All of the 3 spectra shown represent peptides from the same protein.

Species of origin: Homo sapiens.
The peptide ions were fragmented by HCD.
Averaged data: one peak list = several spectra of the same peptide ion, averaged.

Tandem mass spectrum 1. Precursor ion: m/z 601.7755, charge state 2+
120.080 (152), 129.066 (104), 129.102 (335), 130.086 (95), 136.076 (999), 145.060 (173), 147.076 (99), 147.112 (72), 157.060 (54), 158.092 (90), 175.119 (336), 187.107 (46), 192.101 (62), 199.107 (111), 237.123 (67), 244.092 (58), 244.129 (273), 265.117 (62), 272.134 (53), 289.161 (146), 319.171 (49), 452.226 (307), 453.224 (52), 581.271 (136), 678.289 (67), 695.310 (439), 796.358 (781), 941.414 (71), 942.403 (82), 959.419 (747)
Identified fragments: immonium Y = 136.08, y7 = 796.36, y8 = 959.42, y6 = 695.31, y1 = 175.12, y4 = 452.23, b3 = 244.13, b2 = 145.06, y3 = 289.16, y5 = 581.27, y1-NH3 = 158.09, y8-NH3 = 942.40, y8-H2O = 941.41, int YT-CO = 237.12, y6-NH3 = 678.29, int YT = 265.12, int NE = 244.09, y3-NH3 = 272.13, y4 M+1 = 453.22
Sequences that fit: {"SGVYTNEYGGR": "confident, 99%"}

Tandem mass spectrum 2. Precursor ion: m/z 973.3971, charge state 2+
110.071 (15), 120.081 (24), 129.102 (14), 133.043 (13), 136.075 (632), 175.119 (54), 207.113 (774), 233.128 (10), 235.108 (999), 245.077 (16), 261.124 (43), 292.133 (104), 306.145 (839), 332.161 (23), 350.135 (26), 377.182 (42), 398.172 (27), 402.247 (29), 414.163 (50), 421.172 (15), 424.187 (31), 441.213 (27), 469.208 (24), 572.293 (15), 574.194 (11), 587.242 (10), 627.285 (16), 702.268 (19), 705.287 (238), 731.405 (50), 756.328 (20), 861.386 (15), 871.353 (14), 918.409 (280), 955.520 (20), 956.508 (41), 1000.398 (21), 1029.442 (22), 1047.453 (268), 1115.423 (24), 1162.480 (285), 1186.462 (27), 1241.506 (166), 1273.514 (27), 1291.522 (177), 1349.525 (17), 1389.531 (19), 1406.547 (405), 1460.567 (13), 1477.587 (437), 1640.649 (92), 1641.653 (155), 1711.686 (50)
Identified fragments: b2 = 235.11, b3 = 306.15, a2 = 207.11, immonium Y = 136.08, y13 = 1477.59, y12 = 1406.55, y10 = 1162.48, y8 = 918.41, y9 = 1047.45, y6 = 705.29, y11 = 1291.52, b11 = 1241.51, y14 M+1 = 1641.65, y2 = 292.13, y14 = 1640.65, int PSND = 414.16, y15 = 1711.69, a4 = 441.21, int YAY = 398.17, y11-H2O = 1273.51, int YAD = 350.14, b4 = 469.21, y9-H2O = 1029.44, y12-NH3 = 1389.53, int DE = 245.08, int AYAD = 421.17, y7 = 861.39, y13-NH3 = 1460.57, immonium C(cam) = 133.04, int PSNDC[Carbamidomethyl] = 574.19
Sequences that fit: {"AYAYADEDEGRPSNDC[Carbamidomethyl]L": "confident, 99%"}

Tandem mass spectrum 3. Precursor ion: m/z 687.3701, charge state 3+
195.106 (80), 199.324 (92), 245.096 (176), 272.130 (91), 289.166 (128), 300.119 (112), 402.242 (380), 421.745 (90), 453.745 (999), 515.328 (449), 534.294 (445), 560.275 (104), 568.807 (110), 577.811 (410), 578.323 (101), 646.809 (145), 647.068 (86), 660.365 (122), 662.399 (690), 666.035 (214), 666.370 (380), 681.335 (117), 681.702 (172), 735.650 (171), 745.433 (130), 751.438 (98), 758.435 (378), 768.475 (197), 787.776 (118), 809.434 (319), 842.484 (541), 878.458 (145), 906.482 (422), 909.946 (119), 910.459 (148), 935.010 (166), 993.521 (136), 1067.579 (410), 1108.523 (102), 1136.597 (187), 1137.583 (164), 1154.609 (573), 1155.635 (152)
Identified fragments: y7++ = 453.75, y5 = 662.40, b10 = 1154.61, y7-CH4SO = 842.48, y4 = 515.33, b9++ = 534.29, y7 = 906.48, b10++ = 577.81, b9 = 1067.58, p-CH4SO+++ M+1 = 666.37, y3 = 402.24, y6 = 809.43, p-CH4SO+++ = 666.04, b6 = 768.48, b10-H2O = 1136.60, int PM[Oxidation] = 245.10, p-NH3+++ = 681.70, b10-NH3 = 1137.58, y15++ M+1 = 910.46, y11++ = 646.81, y8 = 993.52, y6-CH4SO = 745.43, y2 = 289.17, y15++ = 909.95, int PSD = 300.12, b10-H2O++ = 568.81, y9 = 1108.52, b6-NH3 = 751.44, y2-NH3 = 272.13, y7-CH4SO++ = 421.75
Sequences that fit: {"KIIRQEPSDSPM[Oxidation]FIINR": "confident, 99%"}

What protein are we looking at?
Desmoglein-1 (DSG1, Q02413).

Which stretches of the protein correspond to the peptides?
KIIRQEPSDSPMFIINR (197-213), SGVYTNEYGGR (630-640), AYAYADEDEGRPSNDCL (702-718).

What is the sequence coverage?
The covered part amounts to 45 of 1049 residues (4%).